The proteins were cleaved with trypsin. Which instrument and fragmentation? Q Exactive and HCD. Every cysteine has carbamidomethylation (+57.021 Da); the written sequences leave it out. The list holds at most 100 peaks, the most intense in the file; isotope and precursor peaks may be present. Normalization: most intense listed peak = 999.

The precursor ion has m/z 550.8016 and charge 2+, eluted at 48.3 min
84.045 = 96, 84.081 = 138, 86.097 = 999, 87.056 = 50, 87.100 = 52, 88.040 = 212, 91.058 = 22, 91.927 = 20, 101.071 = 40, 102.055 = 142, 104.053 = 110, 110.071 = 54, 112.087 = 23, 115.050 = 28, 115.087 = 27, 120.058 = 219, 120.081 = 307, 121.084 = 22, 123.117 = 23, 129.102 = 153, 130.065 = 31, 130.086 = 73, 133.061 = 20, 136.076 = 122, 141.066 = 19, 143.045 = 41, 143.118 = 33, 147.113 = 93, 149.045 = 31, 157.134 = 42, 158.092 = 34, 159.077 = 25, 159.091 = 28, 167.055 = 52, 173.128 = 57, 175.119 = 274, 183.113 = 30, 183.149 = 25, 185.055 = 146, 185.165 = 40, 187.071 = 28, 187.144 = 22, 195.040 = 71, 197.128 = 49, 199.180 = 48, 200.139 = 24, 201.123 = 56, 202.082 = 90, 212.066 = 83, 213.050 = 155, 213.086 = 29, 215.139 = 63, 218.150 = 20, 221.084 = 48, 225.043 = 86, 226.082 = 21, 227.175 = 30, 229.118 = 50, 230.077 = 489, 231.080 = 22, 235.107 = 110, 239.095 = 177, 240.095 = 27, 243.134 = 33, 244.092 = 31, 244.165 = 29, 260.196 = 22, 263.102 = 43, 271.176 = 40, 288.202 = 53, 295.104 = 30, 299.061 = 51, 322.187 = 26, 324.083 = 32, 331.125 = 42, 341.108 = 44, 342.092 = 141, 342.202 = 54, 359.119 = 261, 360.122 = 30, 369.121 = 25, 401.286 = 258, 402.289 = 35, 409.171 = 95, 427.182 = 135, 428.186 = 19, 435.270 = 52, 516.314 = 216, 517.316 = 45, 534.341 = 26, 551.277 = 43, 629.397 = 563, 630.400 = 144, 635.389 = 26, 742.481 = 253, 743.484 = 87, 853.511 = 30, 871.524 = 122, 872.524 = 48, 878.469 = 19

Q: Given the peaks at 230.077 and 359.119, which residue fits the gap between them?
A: Spacing 129.042 -> glutamate (E), residue mass 129.043.

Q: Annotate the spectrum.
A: 175.119 y1+, 288.202 y2+, 401.286 y3+, 516.314 y4+, 629.397 y5+, 742.481 y6+, 871.524 y7+, 230.077 b2+, 359.119 b3+, 158.092 y1-NH3+, 271.176 y2-NH3+, 853.511 y7-H2O+, 212.066 b2-H2O+, 213.050 b2-NH3+, 341.108 b3-H2O+, 342.092 b3-NH3+, 88.040 a1+, 202.082 a2+, 331.125 a3+, 199.180 IL-CO internal, 201.123 LD-CO internal, 215.139 EI-CO internal, 226.082 NE-H2O internal, 227.175 IL internal, 229.118 LD internal, 243.134 EI internal, 244.092 NE internal, 342.202 ILD internal, 84.045 Imm-E-H2O, 86.097 Imm-L/I, 87.056 Imm-N, 102.055 Imm-E, 112.087 Imm-R-NH3, 87.100 Imm-L/I iso1, 231.080 b2+ iso1, 360.122 b3+ iso1, 402.289 y3+ iso1, 517.316 y4+ iso1, 630.400 y5+ iso1, 743.484 y6+ iso1, 872.524 y7+ iso1

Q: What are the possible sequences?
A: DNEILDLLR 99%